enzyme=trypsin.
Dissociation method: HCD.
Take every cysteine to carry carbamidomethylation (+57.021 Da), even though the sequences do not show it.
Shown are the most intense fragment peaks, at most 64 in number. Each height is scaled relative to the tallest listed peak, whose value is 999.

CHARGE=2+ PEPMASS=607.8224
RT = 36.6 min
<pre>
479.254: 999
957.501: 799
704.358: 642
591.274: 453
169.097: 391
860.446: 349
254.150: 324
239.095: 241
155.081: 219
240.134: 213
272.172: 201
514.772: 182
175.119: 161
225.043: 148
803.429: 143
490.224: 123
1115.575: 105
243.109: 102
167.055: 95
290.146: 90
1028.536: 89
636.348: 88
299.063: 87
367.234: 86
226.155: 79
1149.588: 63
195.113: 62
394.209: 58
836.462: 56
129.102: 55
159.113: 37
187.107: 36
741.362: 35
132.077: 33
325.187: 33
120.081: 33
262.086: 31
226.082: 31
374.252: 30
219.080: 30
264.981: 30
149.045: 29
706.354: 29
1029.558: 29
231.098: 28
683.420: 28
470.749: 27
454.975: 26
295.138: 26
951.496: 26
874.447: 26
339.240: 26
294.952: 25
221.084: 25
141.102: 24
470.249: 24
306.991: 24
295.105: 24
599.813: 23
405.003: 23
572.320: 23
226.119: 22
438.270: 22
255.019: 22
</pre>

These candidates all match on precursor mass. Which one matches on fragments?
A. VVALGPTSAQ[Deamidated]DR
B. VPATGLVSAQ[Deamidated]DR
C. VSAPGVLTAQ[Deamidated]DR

C

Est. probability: 0.99
Matched peaks:
m/z 155.08: int PG
m/z 159.11: a2
m/z 169.10: b2-H2O
m/z 175.12: y1
m/z 187.11: b2
m/z 226.12: int APG
m/z 240.13: b3-H2O
m/z 254.15: int PGV
m/z 290.15: y2
m/z 325.19: int APGV
m/z 367.23: int PGVL
m/z 394.21: b5-H2O
m/z 470.25: y9-H2O++
m/z 470.75: y9-H2O++ isotope
m/z 479.25: y9++
m/z 490.22: y4
m/z 514.77: y10++
m/z 591.27: y5
m/z 704.36: y6
m/z 803.43: y7
m/z 860.45: y8
m/z 957.50: y9
m/z 1028.54: y10
m/z 1115.58: y11